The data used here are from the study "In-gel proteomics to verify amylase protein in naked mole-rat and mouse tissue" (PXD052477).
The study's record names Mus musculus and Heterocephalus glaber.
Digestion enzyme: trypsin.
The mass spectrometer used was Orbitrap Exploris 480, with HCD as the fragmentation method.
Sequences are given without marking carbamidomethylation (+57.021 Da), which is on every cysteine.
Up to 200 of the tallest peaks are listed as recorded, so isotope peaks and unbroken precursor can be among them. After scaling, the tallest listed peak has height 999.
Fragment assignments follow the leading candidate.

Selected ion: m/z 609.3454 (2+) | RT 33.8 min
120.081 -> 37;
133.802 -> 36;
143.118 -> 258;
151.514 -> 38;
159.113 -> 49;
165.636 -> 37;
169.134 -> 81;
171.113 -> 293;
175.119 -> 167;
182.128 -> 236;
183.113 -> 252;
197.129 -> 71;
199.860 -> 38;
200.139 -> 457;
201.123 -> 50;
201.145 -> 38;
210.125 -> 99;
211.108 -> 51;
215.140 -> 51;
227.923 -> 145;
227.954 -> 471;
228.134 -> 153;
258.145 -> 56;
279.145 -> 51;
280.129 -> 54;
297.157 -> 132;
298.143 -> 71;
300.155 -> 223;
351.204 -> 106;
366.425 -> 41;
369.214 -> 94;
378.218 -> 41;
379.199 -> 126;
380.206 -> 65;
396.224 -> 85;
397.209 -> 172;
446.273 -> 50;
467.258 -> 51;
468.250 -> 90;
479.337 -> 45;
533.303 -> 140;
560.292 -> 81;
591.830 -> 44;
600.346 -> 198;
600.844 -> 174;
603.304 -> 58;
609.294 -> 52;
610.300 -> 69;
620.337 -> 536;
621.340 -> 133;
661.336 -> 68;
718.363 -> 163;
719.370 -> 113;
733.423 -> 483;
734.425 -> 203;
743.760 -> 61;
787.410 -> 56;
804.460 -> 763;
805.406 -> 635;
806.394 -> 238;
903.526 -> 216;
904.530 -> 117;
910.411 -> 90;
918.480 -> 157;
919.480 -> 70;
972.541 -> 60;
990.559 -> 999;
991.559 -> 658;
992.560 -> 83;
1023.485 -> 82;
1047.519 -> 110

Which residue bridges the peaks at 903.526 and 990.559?
Subtraction gives 87.033, which matches the residue mass of serine (S) (87.032).

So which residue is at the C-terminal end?
Residue: arginine (R).

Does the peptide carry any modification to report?
No modification to report.

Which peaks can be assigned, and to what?
175.119: y1
446.273: y4
533.303: y5
620.337: y6
733.423: y7
804.460: y8
903.526: y9
990.559: y10
228.134: b2
603.304: y6-NH3
972.541: y10-H2O
210.125: b2-H2O
211.108: b2-NH3
297.157: b3-H2O
298.143: b3-NH3
396.224: b4-H2O
397.209: b4-NH3
467.258: b5-H2O
468.250: b5-NH3
200.139: a2
600.346: parent-H2O++
143.118: int(VA-CO)
171.113: int(VA)
183.113: int(LS-H2O)
197.129: int(TI-H2O)
201.123: int(LS)
215.140: int(TI)
258.145: int(SVA)
201.145: a2 13C
600.844: parent-H2O++ 13C
621.340: y6 13C
734.425: y7 13C
904.530: y9 13C
991.559: y10 13C
992.560: y10 13C2

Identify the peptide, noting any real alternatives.
- QVSVALSSGTIR (99%)

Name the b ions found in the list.
b2.